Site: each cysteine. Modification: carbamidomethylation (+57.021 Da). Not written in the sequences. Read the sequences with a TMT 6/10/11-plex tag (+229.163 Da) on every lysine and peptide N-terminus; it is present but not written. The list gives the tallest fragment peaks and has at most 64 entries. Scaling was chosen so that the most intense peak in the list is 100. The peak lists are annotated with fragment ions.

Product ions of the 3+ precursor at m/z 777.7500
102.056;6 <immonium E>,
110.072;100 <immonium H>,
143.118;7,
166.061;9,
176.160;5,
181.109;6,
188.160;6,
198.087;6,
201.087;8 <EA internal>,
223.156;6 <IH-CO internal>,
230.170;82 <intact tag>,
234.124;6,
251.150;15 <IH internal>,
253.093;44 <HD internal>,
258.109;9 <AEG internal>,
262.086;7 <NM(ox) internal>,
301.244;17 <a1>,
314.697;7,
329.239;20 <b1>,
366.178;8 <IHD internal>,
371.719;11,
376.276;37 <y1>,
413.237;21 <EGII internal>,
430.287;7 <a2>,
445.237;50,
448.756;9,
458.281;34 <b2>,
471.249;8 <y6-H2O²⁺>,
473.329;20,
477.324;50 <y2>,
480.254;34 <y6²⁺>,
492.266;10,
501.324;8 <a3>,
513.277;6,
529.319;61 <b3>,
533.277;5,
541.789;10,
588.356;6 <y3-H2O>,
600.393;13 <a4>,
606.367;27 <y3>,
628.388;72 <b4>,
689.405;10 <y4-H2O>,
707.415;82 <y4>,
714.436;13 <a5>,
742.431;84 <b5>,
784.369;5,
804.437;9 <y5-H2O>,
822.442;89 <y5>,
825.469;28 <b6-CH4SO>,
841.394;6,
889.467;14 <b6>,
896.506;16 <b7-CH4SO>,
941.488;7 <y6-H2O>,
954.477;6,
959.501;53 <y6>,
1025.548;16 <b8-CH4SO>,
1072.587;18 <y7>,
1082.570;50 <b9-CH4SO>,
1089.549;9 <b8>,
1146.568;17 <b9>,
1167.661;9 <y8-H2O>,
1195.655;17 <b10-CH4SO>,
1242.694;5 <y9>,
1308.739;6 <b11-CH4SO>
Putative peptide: VEAVNM(ox)AEGIIHDTETK
Probability: 99%
Formula: C94[13C]8H169N23[15N]2O34S
Theoretical neutral mass: 2330.2194 Da
Cleavages seen: 15 of 16
Protein match: Stress-70 protein, mitochondrial (Hspa9, P38647)
Residues: 579-595
Measured neutral mass: 2330.228 Da

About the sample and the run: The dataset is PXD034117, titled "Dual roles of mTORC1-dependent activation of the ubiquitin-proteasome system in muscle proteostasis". The origin of the sample is Mus musculus. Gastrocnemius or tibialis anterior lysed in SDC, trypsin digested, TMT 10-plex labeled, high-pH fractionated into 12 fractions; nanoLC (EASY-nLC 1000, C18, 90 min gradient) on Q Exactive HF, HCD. Sample conditions: material: skeletal muscle. The peptides result from digestion with trypsin. Tandem mass spectra were obtained on Q Exactive HF.